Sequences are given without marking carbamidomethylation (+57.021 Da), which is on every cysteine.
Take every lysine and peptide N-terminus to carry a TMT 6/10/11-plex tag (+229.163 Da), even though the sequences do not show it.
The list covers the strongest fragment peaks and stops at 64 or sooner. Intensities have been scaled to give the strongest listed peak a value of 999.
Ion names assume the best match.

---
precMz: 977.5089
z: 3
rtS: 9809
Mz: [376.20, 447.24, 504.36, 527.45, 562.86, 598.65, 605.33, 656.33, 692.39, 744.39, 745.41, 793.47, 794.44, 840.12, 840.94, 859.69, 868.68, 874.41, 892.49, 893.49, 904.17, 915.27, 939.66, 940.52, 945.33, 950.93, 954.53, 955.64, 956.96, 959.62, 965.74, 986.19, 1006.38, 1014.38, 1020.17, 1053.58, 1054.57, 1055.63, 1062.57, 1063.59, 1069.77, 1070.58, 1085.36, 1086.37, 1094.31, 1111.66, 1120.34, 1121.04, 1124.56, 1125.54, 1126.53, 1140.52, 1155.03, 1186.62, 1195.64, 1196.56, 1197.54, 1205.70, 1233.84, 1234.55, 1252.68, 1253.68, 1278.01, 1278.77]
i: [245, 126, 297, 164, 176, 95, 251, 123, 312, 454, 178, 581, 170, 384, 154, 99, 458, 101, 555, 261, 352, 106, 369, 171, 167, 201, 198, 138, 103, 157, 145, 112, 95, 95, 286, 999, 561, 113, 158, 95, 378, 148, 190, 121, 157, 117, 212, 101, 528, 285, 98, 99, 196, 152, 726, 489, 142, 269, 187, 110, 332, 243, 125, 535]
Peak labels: 376.20 (y1 +K); 447.24 (y2 +A); 504.36 (y3 +G); 605.33 (y4 +T); 692.39 (y5 +S); 793.47 (y6 +T); 892.49 (y7 +V); 1062.57 (y9 +GI); 840.12 (y14++); 868.68 (y15++ +G); 904.17 (y16++ +A); 939.66 (y17++ +A); 1094.31 (y20++ +PLV); 1186.62 (y22++ +NA); 744.39 (b5); 954.53 (b7 +PL); 1053.58 (b8 +V); 1124.56 (b9 +A); 1195.64 (b10 +A); 1252.68 (b11 +G); 1020.17 (b18++); 1069.77 (b19++ +V); 1278.01 (b24++); 656.33 (b4-NH3); 745.41 (b5 iso1); 794.44 (y6 iso1); 893.49 (y7 iso1); 955.64 (b7 iso1); 1054.57 (b8 iso1); 1063.59 (y9 iso1); 1125.54 (b9 iso1); 1196.56 (b10 iso1); 1253.68 (b11 iso1)
Proposed peptide: DITNAPLVAAGPCDDEGIVTSTGAK
How sure: confident, 99%
Lower-ranked matches: -
Mods: only the fixed ones
Calculated monoisotopic mass: 2929.5108 Da
Error: -2.0 ppm
Intensity explained: 70%
From protein: Biorientation of chromosomes in cell division protein 1-like 1 (Bod1l, E9Q6J5)
Protein positions: 1811-1835
Neutral mass: 2929.505 Da

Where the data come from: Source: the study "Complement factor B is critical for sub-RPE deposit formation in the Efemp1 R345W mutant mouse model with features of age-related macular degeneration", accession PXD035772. Organism(s): Mus musculus. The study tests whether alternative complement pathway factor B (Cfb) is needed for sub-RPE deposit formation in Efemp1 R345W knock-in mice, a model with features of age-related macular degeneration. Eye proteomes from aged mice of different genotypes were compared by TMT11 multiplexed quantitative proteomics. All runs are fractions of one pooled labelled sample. The protein sample was treated with trypsin for digestion. Instrument used: Orbitrap Fusion Lumos. Fragmentation used: CID. Low-resolution MS/MS; allow 0.5 m/z on fragment masses.